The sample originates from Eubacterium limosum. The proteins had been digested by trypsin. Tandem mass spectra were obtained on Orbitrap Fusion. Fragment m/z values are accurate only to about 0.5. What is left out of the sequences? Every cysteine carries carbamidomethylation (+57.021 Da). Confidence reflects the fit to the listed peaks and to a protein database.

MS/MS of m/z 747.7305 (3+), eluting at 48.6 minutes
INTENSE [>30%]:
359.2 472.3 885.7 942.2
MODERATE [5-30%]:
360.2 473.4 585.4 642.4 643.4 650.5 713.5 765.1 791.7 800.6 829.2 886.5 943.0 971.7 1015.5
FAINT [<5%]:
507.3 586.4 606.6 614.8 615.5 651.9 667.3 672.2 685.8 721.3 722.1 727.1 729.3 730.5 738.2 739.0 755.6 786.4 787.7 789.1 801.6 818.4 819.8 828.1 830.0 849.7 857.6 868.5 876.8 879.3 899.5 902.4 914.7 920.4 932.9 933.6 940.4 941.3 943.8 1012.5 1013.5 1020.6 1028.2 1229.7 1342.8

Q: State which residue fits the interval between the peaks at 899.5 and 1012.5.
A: Taking the difference yields 113.0, in agreement with leucine or isoleucine (L/I), residue mass 113.1.

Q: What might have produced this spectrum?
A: DALGDGMEILTLLDAAGLIPSR
Est. probability: 0.99

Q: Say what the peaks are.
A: 359.2 [y3]; 472.3 [y4]; 585.4 [y5]; 642.4 [y6]; 713.5 [y7]; 899.5 [y9]; 1012.5 [y10]; 727.1 [y14++]; 971.7 [y19++]; 1028.2 [y20++]; 902.4 [b9]; 1015.5 [b10]; 1229.7 [b12]; 1342.8 [b13]; 765.1 [b15++]; 800.6 [b16++]; 829.2 [b17++]; 942.2 [b19++]; 885.7 [y17++ or b18++]; 360.2 [y3 M+1]; 473.4 [y4 M+1]; 586.4 [y5 M+1]; 643.4 [y6 M+1]

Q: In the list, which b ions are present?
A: b9, b10, b12, b13, b15, b16, b17 and b19.